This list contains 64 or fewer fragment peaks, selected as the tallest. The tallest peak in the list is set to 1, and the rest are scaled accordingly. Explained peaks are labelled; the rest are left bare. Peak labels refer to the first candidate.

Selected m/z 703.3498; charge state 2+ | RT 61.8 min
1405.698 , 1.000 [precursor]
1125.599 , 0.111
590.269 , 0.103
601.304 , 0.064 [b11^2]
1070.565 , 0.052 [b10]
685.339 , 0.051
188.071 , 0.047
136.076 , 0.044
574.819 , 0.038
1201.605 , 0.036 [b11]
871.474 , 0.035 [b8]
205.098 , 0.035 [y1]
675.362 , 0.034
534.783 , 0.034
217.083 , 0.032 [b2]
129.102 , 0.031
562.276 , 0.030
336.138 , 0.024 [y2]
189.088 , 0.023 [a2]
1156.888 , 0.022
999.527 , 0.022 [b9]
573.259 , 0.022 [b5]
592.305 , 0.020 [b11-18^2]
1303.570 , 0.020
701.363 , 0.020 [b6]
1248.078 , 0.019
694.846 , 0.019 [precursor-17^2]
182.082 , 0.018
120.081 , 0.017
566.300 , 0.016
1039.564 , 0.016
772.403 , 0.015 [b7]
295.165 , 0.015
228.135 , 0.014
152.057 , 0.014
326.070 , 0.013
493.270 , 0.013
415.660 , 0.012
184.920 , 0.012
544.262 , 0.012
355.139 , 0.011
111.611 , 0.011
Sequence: SEAERKAVQAMW
How sure: 99%
Runners-up: none close
Precursor mass error: +2.2 ppm | Explained intensity: 65% | Cleavages seen: 8 of 11 | Precursor neutral mass: 1404.685 Da

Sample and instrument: Derived from Homo sapiens. Sample details: material: primary tumor tissue (colon); clinical group: colorectal signet ring cell carcinoma; extract: HLA class I peptides (W6/32 immunoprecipitation). Keep in mind that nobody digested this sample with a protease before measuring it. Source instrument: Orbitrap Ascend.